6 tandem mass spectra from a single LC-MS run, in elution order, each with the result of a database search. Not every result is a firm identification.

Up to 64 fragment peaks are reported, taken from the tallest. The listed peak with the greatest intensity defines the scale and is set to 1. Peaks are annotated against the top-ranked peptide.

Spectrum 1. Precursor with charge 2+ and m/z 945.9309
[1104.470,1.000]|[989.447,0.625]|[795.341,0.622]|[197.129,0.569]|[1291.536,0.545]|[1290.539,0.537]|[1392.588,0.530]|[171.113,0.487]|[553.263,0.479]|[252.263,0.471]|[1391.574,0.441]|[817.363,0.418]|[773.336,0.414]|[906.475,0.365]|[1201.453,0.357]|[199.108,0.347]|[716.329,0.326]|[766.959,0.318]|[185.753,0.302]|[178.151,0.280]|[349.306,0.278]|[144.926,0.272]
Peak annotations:
171.113 → int(PT-CO)
197.129 → b2-H2O
199.108 → int(PT)
553.263 → y4
716.329 → y5
795.341 → y13(2+)
817.363 → y6
989.447 → y8
1104.470 → y9
1290.539 → y10
1291.536 → y10 M+1
1391.574 → y11
1392.588 → y11 M+1
Proposed peptides:
1) ITSPTTE[+57.0215]DTATYFC[+57.0215]AR - likely

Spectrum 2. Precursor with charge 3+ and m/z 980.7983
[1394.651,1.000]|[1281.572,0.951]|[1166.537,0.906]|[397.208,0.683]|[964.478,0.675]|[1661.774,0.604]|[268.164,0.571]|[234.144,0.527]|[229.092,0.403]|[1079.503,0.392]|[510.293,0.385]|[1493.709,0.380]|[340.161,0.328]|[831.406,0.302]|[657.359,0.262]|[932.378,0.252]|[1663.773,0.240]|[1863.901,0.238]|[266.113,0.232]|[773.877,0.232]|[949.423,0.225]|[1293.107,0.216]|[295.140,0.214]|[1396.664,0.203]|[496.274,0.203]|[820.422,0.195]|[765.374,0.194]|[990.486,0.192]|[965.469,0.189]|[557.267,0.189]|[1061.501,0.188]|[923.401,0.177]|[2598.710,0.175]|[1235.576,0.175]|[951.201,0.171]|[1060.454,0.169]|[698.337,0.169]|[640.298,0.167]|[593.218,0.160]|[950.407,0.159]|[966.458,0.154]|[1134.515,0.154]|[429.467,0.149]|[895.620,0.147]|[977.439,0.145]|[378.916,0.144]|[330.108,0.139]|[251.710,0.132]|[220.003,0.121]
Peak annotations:
229.092 → b2
234.144 → y2
268.164 → int(PAV)
340.161 → b3-NH3
397.208 → y3
496.274 → int(PAVLD)
510.293 → y4
557.267 → b5
640.298 → b11(2+)
657.359 → y5
773.877 → b14(2+)
820.422 → y6
831.406 → y15(2+)
932.378 → b8-NH3
964.478 → y8
1061.501 → y9-H2O
1079.503 → y9
1166.537 → y10
1281.572 → y11
1394.651 → y12
1493.709 → y13
1863.901 → y17
Proposed peptides:
1) [+57.0215]-NGKAEDNYKTTPAVLDSDGSYFLYSK - toss-up
2) NGK[+57.0215]AEDNYKTTPAVLDSDGSYFLYSK - long shot

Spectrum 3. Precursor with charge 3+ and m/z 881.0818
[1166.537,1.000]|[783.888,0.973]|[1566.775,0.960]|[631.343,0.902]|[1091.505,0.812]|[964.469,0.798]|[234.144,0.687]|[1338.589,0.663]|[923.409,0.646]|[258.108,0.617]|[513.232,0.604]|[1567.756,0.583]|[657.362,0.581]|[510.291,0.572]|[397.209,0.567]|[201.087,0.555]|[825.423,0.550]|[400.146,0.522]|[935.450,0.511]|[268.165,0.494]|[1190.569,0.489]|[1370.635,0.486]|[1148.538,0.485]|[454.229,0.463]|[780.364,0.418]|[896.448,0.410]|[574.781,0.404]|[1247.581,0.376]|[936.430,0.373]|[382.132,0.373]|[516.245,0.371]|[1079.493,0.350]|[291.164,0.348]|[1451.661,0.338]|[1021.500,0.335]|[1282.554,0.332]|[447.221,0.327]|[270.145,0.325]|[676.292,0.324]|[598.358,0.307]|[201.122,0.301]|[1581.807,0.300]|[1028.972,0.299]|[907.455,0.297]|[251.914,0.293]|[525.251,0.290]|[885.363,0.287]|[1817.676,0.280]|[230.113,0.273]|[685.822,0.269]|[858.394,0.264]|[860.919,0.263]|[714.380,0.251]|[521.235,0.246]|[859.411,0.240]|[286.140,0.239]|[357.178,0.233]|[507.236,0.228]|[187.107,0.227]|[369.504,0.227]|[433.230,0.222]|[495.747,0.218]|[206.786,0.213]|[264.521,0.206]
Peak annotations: none
Proposed peptides: unknown

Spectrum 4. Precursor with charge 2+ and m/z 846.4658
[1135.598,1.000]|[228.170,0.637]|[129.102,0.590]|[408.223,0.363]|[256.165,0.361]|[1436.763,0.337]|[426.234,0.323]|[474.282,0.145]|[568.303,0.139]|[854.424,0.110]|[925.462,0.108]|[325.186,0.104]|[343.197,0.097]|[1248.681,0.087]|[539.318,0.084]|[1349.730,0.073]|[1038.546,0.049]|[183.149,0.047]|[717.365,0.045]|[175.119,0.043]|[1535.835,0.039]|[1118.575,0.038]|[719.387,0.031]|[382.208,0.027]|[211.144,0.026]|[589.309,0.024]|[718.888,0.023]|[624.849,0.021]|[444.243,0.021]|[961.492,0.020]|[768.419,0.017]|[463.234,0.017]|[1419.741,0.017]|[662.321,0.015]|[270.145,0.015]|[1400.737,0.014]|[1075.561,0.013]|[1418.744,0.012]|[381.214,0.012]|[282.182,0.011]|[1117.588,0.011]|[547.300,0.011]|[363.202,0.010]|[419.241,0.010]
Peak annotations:
129.102 → a1
175.119 → y1
183.149 → int(LP-CO)
211.144 → int(LP)
228.170 → a2
256.165 → b2
282.182 → int(PIA)
325.186 → b3-H2O
343.197 → b3
419.241 → int(PIAH)
426.234 → b4-H2O
444.243 → b4
463.234 → y7(2+)
474.282 → y3
539.318 → b5-H2O
547.300 → int(PIAHQ)
568.303 → y9(2+)
589.309 → y4
624.849 → y10(2+)
662.321 → int(PIAHQD)
717.365 → y5
718.888 → y12(2+)
719.387 → y12(2+) M+1
768.419 → y13(2+)
854.424 → y6
925.462 → y7
1038.546 → y8
1117.588 → y9-H2O
1118.575 → y9-NH3
1135.598 → y9
1248.681 → y10
1349.730 → y11
1418.744 → y12-H2O
1419.741 → y12-NH3
1436.763 → y12
1535.835 → y13
Proposed peptides:
1) [+57.0215]-VVSTLPIAHQDWLR - likely

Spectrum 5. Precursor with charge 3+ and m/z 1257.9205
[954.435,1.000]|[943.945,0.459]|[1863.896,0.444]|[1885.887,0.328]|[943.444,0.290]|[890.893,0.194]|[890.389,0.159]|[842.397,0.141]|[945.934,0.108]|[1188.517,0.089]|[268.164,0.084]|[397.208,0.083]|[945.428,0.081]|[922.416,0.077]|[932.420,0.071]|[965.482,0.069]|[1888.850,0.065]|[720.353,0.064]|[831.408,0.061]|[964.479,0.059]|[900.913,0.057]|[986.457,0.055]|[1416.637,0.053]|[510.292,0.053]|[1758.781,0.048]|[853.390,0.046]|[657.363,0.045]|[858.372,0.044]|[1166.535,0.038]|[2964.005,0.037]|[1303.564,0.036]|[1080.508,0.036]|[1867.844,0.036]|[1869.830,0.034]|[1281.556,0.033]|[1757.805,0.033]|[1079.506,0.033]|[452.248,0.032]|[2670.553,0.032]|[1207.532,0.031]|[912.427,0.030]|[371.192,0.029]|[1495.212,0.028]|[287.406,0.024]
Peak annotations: none
Proposed peptides: unassigned

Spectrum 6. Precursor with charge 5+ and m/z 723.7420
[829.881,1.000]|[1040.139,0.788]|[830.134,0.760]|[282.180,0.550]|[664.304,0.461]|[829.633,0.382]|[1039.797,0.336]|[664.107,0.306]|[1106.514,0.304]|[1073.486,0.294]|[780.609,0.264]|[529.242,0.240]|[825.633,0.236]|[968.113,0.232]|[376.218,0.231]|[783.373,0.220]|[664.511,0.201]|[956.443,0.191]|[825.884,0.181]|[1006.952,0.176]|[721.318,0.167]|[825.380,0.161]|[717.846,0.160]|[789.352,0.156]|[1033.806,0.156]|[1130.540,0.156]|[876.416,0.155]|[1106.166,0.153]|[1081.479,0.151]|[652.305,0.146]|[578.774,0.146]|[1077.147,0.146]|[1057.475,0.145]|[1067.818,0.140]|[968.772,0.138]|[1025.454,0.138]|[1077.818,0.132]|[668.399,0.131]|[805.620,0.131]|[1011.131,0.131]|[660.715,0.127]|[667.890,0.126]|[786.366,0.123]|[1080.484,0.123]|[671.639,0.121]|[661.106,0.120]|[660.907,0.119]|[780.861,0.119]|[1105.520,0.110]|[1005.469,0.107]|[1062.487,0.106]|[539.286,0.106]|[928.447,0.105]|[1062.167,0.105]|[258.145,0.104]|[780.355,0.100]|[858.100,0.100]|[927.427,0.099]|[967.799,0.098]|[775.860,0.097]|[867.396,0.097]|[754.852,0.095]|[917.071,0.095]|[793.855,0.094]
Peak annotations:
258.145 → y2-NH3
282.180 → b3-H2O
376.218 → y3
539.286 → y4
671.639 → y16(3+)
717.846 → y11(2+)
783.373 → y12(2+)
867.396 → y14-H2O(2+)
876.416 → y14(2+)
927.427 → y7
956.443 → y15(2+)
967.799 → y23(3+)
1006.952 → y16(2+)
1039.797 → y25(3+)
1040.139 → y25(3+) M+1
1073.486 → y26(3+)
1080.484 → y17(2+)
Proposed peptides:
1) LSVPTSEWQRGDVFTC[+57.0215]SVMH[+57.0215]EALHNHYTQK - long shot
2) LSVPTSEWQRGDVFTC[+57.0215]SVMHE[+57.0215]ALHNHYTQK - long shot

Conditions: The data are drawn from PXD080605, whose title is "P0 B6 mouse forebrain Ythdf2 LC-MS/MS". The study identifies proteins that interact with the m6A reader Ythdf2 in newborn (P0) mouse forebrain, and asks how m6A loss changes these interactions. Forebrain lysates from Mettl14 Nestin-Cre conditional knockout and wild-type mice were immunoprecipitated with an anti-Ythdf2 antibody or with control IgG, and the bound proteins were analysed by LC-MS/MS. Forebrain lysate co-immunoprecipitated with Ythdf2 antibody or IgG on Protein A/G Dynabeads; SDS-PAGE, in-gel reduction, alkylation and trypsin/Lys-C digestion; C18 cleanup; nanoLC (PepMap C18, 50 cm) on a Q Exactive Plus. Experimental condition: organism: Mus musculus; strain: C57BL/6; material: forebrain; time: postnatal day 0; genotype: wild type; treatment: IgG control pull-down; extract: co-immunoprecipitation, in-gel digest. Protease for the digest: trypsin. Instrument = Q Exactive Plus; fragmentation = HCD.